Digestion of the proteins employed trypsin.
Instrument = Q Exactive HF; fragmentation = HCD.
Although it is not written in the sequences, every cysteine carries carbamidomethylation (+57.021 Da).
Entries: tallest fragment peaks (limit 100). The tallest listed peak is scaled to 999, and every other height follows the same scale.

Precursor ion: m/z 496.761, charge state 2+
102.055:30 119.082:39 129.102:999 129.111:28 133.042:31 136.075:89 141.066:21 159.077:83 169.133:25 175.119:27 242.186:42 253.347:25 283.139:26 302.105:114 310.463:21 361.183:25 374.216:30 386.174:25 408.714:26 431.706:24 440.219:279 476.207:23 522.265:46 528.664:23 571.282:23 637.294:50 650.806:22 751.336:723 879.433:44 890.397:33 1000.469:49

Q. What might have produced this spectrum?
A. LKNDRPSY (99%)

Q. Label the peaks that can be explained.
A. 136.075 (immonium Y); 242.186 (b2); 431.706 (y7-NH3^2); 440.219 (y7^2); 522.265 (y4); 637.294 (y5); 751.336 (y6); 879.433 (y7)